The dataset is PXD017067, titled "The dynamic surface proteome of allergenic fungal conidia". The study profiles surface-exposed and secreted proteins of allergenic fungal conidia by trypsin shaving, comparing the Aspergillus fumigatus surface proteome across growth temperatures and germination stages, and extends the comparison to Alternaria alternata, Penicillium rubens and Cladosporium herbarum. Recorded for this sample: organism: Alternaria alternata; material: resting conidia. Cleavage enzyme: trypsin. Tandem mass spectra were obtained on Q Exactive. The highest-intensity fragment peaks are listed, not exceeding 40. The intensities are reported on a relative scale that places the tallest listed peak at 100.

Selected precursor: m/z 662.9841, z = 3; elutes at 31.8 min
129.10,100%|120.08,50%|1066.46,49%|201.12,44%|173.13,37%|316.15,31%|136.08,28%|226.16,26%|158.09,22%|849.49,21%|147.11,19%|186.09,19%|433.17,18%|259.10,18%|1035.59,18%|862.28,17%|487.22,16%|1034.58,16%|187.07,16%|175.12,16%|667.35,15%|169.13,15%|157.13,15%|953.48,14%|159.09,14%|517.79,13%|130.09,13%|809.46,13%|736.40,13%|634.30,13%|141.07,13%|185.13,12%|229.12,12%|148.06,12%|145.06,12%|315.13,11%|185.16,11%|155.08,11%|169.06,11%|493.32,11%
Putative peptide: SGNFSSDADASVIQDAKFK
Confidence: highly likely, 90%
Could also be: -
Modified residues: none
Elemental formula: C85H131N23O32
Precursor error: -1.3 ppm
Intensity explained: 34%
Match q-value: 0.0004
Protein match: Bet v1-like protein (AA0117_g4535, A0A177DF78)
Measured neutral mass: 1985.930 Da
Termini: one end was not made by the enzyme
Order taken from the database: S1-G2, F4-A10, S11-V12, Q14-D15, A16-F18
Peak annotations: 120.08 F immonium; 129.10 y1-18; 130.09 y1-17; 145.06 b2; 147.11 y1; 259.10 b3; 315.13 int QDA; 493.32 y4; 736.40 y6; 849.49 y7; 1035.59 y9